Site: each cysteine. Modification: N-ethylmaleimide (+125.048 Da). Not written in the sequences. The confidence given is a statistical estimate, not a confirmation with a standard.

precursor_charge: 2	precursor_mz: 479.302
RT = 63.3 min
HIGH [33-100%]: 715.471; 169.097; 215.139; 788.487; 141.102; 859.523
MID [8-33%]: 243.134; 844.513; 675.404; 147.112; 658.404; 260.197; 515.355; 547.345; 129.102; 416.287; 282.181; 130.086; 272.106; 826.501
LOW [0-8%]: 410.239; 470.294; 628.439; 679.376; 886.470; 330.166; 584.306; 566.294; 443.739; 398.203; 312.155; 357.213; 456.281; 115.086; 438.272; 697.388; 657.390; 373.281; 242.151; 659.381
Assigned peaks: y1 147.112; y2 260.197; y4 416.287; y5 515.355; y6 628.439; y7 715.471; y8 844.513; b2 243.134; b3 330.166; y1-H2O 129.102; y1-NH3 130.086; y8-H2O 826.501; b3-H2O 312.155; a2 215.139; p-H2O(2+) 470.294; SIVG internal 357.213
Proposed sequence: LESIVGVLK
P(correct): 0.99
Modified residues: none | Chemical formula: C44H80N10O13 | Explained intensity: 51% | Bonds covered: 7 of 8 | Taxon: Rhodotorula toruloides | Neutral mass: 956.589 Da

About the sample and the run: Species in the dataset: Yarrowia lipolytica and Rhodotorula toruloides. Sample details: strain: IFO0880; material: cells; method: label-free data-dependent acquisition, Orbitrap Fusion Lumos. Digestion of the proteins employed trypsin. Fragmentation | HCD.